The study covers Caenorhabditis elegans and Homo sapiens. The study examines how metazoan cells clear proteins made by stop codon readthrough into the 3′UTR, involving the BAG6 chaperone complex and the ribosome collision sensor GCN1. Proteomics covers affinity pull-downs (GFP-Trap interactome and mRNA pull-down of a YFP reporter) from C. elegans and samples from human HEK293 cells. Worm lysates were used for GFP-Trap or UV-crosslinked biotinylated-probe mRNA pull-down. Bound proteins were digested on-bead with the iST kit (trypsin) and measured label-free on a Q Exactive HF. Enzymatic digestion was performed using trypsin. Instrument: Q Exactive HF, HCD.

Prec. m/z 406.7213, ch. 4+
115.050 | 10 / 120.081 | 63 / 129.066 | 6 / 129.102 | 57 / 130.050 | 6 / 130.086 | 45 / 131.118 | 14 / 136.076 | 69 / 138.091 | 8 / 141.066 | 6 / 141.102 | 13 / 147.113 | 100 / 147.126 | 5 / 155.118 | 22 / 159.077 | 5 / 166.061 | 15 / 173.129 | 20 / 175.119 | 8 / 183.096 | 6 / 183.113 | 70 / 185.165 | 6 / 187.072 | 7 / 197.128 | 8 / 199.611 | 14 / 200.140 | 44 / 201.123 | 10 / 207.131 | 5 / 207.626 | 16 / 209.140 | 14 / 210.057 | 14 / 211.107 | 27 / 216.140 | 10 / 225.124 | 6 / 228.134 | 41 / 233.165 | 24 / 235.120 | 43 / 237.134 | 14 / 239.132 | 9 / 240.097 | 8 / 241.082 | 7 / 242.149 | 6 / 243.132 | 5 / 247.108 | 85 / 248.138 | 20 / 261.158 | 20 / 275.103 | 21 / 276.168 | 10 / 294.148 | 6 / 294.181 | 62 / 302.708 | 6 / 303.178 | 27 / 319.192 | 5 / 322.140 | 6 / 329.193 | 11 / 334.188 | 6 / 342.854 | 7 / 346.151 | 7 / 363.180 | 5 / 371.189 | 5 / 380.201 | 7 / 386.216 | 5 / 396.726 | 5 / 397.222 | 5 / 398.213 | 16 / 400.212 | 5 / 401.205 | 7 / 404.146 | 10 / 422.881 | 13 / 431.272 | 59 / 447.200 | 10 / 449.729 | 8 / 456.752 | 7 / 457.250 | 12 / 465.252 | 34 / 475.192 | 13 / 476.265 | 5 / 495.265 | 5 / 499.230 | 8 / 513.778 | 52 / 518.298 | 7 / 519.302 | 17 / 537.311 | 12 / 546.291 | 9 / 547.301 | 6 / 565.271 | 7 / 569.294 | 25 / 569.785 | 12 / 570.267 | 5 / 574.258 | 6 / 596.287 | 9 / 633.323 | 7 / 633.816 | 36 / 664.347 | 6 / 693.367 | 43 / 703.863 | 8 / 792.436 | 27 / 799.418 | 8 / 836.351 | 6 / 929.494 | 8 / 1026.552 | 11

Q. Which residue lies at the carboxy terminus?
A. Lysine, written K.

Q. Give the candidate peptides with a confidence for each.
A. LNLQEPHVFDQRK
Probability: 0.99

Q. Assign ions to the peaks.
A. 147.113 y1 | 431.272 y3 | 216.140 y3²⁺ | 693.367 y5 | 792.436 y6 | 396.726 y6²⁺ | 929.494 y7 | 465.252 y7²⁺ | 1026.552 y8 | 513.778 y8²⁺ | 342.854 y8³⁺ | 228.134 b2 | 129.102 y1-H2O | 130.086 y1-NH3 | 207.626 y3-NH3²⁺ | 569.294 y9-H2O²⁺ | 569.785 y9-NH3²⁺ | 633.323 y10-H2O²⁺ | 633.816 y10-NH3²⁺ | 211.107 b2-NH3 | 457.250 b8-H2O²⁺ | 200.140 a2 | 334.188 internal PHV | 499.230 internal HVFD | 596.287 internal PHVFD | 120.081 F immonium

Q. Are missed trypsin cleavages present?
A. 1 altogether: after R12.

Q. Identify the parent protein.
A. Cytochrome b-c1 complex subunit 7 (CELE_T02H6.11, Q9N5E4, Caenorhabditis elegans), residues 58 to 70.